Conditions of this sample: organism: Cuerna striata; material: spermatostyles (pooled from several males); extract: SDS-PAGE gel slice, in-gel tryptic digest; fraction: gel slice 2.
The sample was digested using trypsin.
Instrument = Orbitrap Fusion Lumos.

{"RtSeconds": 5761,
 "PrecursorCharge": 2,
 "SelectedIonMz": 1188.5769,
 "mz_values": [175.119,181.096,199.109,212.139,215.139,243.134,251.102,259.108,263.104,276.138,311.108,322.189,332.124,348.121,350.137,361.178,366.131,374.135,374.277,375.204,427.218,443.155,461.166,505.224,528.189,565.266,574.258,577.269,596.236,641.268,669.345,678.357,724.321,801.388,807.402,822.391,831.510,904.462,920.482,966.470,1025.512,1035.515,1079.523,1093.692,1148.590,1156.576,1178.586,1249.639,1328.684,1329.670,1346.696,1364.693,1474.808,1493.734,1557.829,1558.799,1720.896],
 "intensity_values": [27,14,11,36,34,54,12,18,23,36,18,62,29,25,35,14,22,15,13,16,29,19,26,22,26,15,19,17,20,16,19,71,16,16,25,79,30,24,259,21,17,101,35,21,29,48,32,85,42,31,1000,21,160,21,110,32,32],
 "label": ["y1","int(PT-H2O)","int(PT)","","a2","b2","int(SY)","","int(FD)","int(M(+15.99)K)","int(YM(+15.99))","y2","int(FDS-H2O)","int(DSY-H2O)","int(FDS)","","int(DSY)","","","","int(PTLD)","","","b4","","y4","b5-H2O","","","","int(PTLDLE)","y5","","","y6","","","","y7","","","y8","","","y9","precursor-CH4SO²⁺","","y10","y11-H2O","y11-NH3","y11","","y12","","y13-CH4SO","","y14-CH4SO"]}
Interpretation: IEFDSYM(+15.99)KPTLDLELNEFR
Probability correct: 0.99
Molecular formula: C107H162N24O35S
Cleavages seen: 13 of 18
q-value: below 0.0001
Order not shown by the fragments: I1-E2, F3-D4, S5-M7, N16-E17